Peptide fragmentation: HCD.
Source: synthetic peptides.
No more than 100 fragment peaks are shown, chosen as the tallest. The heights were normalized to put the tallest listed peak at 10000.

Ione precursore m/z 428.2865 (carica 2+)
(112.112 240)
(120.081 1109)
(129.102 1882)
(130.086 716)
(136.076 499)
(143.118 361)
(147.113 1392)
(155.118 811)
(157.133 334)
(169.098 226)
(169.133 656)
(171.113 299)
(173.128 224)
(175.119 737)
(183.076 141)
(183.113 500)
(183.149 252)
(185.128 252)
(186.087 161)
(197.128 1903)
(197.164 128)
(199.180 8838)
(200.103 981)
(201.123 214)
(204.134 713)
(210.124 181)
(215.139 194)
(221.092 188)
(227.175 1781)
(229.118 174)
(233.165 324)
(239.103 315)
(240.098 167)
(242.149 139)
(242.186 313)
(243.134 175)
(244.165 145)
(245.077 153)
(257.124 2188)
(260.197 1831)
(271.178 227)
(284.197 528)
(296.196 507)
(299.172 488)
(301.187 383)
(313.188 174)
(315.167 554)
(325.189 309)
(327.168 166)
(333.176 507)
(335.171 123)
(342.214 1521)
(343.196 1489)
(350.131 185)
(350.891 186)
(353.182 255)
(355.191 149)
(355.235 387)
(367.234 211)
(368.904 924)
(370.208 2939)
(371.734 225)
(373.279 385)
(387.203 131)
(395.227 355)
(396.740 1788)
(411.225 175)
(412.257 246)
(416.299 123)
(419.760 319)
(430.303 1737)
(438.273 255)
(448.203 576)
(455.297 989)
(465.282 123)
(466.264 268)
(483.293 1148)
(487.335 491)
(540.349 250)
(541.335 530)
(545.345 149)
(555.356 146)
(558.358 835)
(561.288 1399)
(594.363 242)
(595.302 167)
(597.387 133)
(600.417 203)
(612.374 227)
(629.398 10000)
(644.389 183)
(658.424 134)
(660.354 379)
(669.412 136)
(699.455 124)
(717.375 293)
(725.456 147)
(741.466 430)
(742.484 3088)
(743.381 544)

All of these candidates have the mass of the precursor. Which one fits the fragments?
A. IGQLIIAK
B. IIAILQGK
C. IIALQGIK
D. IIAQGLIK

Candidate D.

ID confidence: 99%
Peak annotations:
- y_1-H2O, 129.102
- y_1-NH3, 130.086
- internal GL-CO, 143.118
- y_1, 147.113
- internal IA-CO, 157.133
- internal GL, 171.113
- internal IA, 185.128
- internal QG, 186.087
- a_2, 199.180
- internal AQ, 200.103
- b_2, 227.175
- y_2-H2O, 242.186
- internal AQG, 257.124
- y_2, 260.197
- internal GLI, 284.197
- internal QGL, 299.172
- internal IAQ, 313.188
- internal IAQG, 370.208
- y_3, 373.279
- internal QGLI, 412.257
- y_4, 430.303
- a_5, 455.297
- b_5-H2O, 465.282
- b_5-NH3, 466.264
- b_5, 483.293
- y_5-NH3, 541.335
- y_5, 558.358
- y_6-NH3, 612.374
- y_6, 629.398
- y_7-NH3, 725.456
- y_7, 742.484